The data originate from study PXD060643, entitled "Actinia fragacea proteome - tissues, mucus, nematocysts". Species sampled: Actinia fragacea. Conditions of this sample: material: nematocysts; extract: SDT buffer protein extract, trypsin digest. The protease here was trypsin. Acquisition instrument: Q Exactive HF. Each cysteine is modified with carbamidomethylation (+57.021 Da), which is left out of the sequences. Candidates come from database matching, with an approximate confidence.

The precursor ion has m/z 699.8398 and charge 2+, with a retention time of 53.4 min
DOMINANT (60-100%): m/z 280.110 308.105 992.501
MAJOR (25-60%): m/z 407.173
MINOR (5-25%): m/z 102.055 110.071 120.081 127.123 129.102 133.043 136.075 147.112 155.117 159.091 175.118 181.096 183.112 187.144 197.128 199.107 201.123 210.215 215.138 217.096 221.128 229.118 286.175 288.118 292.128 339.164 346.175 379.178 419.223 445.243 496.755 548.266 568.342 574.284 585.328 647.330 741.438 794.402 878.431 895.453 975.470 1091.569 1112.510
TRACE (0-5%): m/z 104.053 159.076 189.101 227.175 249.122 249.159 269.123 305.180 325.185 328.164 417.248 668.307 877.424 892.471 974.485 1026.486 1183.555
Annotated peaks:
  147.11 y1
  305.18 y3
  419.22 y4
  548.27 y5
  647.33 y6
  794.40 y7
  895.45 y8
  992.50 y9
  496.76 y9++
  1091.57 y10
  308.11 b2
  407.17 b3
  129.10 y1-H2O
  201.12 y2-NH3
  974.49 y9-H2O
  975.47 y9-NH3
  133.04 a1
  280.11 a2
  379.18 a3
  159.08 SA internal
  181.10 PT-H2O internal
  197.13 VP internal
  199.11 PT internal
  221.13 TF-CO internal
  229.12 VE internal
  249.12 TF internal
  328.16 PTF-H2O internal
  346.18 PTF internal
  445.24 FVPT internal
  574.28 PTFVE internal
  102.06 Imm-E
  120.08 Imm-F
Putative peptide: CFVPTFVENSAK (prob. 0.99)
Modified residues: only the fixed ones
Calculated mass: 1397.6649 Da
Error: +0.1 ppm
Intensity explained: 70%
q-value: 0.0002
Neutral mass: 1397.665 Da
Residues whose order the peaks leave open: C1-F2, S10-A11